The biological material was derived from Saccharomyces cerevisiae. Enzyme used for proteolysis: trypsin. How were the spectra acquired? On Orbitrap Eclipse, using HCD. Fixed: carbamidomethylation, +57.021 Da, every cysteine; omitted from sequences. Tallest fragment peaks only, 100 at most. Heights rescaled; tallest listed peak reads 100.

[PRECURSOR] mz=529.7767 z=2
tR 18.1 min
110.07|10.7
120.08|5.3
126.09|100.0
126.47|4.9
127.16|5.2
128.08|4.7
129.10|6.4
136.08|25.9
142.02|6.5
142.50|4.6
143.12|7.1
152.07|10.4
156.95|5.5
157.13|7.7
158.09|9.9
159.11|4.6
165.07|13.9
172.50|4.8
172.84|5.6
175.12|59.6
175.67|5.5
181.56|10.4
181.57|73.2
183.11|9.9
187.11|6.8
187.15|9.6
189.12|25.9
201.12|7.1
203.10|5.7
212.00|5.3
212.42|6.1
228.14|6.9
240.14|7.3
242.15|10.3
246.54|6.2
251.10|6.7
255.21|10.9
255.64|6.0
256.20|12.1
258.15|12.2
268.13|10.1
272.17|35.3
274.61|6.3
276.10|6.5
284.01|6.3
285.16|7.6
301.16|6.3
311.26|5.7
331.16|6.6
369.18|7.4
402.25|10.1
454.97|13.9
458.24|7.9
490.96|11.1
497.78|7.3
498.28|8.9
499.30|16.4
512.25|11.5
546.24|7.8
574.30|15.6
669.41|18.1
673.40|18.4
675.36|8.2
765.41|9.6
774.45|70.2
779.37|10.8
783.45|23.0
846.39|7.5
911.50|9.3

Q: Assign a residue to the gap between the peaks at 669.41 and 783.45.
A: The step is 114.04; asparagine (N) has residue mass 114.04 and matches it.

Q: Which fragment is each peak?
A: 126.09 -> K(ac)-NH3 immonium, 143.12 -> K(ac) immonium, 158.09 -> y1-NH3+, 175.12 -> y1+, 272.17 -> y2+, 276.10 -> b2+, 497.78 -> precursor-CH4SO++, 498.28 -> precursor-CH4SO++ isotope, 499.30 -> y4+, 669.41 -> y5+, 783.45 -> y6+

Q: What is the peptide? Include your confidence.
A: M[Oxidation]QNK[Acetyl]NLPR
Estimated confidence: high, 99%

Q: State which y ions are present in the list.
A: y1, y2, y4, y5 and y6.